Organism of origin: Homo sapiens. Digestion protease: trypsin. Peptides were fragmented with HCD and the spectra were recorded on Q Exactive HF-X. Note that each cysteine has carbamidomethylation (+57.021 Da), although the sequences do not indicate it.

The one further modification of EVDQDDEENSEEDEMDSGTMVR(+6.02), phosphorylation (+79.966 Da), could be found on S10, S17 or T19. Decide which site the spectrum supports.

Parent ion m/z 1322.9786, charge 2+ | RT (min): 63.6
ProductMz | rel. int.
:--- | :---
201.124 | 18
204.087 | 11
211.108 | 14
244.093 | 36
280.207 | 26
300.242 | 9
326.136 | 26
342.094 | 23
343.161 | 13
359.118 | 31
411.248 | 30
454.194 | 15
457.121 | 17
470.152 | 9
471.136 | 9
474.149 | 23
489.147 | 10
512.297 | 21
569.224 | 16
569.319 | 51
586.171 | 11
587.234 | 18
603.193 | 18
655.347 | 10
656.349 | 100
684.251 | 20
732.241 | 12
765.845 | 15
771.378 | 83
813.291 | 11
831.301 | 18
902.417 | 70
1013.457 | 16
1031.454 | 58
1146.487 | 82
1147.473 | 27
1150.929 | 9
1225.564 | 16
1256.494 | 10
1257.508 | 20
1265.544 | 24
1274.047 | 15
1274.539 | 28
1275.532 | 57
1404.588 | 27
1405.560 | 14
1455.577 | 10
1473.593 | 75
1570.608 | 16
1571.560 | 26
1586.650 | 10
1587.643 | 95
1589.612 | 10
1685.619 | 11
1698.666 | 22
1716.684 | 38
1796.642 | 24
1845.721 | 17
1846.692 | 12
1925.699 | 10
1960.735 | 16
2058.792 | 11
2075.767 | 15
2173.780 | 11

Looking at y6 at 656.349, y7 at 771.378 and y10 at 1146.487, the match is with S10, not with S17. Modification at S10 explains y6 at 656.349, y7 at 771.378 and y10 at 1146.487; modification at T19 does not. With the modification at S10, the peptide reads EVDQDDEENS(+79.97)EEDEMDSGTMVR(+6.02).

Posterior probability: 0.99
Fragment ions: 280.207 = y2, 411.248 = y3, 512.297 = y4, 569.319 = y5, 656.349 = y6, 771.378 = y7, 902.417 = y8, 1031.454 = y9, 1146.487 = y10, 1275.532 = y11, 1404.588 = y12, 1571.560 = y13, 1685.619 = y14, 587.234 = b5, 831.301 = b7, 1013.457 = y9-H2O, 1257.508 = y11-H2O, 1473.593 = y13-H3PO4, 1587.643 = y14-H3PO4, 1716.684 = y15-H3PO4, 1796.642 = y15-H2O, 1845.721 = y16-H3PO4, 1925.699 = y16-H2O, 1960.735 = y17-H3PO4, 2075.767 = y18-H3PO4, 211.108 = b2-H2O, 326.136 = b3-H2O, 454.194 = b4-H2O, 569.224 = b5-H2O, 684.251 = b6-H2O, 813.291 = b7-H2O, 201.124 = a2, 244.093 = int(DQ), 343.161 = int(VDQ), 359.118 = int(DQD), 474.149 = int(DQDD), 489.147 = int(DDEE)